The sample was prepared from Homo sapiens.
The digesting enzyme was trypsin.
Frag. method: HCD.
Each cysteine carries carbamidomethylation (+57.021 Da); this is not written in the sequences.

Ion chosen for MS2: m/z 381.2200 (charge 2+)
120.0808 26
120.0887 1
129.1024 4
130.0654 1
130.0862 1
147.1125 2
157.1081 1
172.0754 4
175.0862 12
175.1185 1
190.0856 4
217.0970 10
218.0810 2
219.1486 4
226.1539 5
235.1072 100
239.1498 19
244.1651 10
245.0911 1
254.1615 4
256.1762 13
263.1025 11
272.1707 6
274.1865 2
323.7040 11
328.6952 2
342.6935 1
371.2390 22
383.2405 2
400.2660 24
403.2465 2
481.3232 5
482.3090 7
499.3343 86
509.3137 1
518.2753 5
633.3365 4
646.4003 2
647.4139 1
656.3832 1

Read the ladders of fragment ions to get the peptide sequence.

The precursor at m/z 381.2200 with charge 2+ has a neutral mass of 760.425 Da.

y ladder as read from the C-terminus, with water plus a proton (19.018) as the base:
y1 147.1125: +128.0947 = K
y2 244.1651: +97.0526 = P
y3 400.2660: +156.1009 = R
y4 499.3343: +99.0683 = V
y5 646.4003: +147.0660 = F
Intact peptide (MH+) less the final y ion: 115.03 = D

b ladder as read from the N-terminus, with a proton (1.007) as the base:
b2 263.1025: +262.0952 = a gap that may be D + F, or M + M (this step gives no order)
b4 518.2753: +255.1728 = a gap that may be R + V (this step gives no order)
Subtracting water and the last b ion from MH+: 225.15 = a gap that may be K + P (this step gives no order)

Match = DFVRPK, mass (calc.) = 760.423 Da.

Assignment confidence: 99%
Peak labels: 147.1125: y1, 244.1651: y2, 400.2660: y3, 499.3343: y4, 646.4003: y5, 323.7040: y5 2+, 263.1025: b2, 518.2753: b4, 129.1024: y1-H2O, 130.0862: y1-NH3, 226.1539: y2-H2O, 383.2405: y3-NH3, 481.3232: y4-H2O, 482.3090: y4-NH3, 245.0911: b2-H2O, 235.1072: a2, 254.1615: internal RP, 256.1762: internal VR, 403.2465: internal FVR, 120.0808: immonium F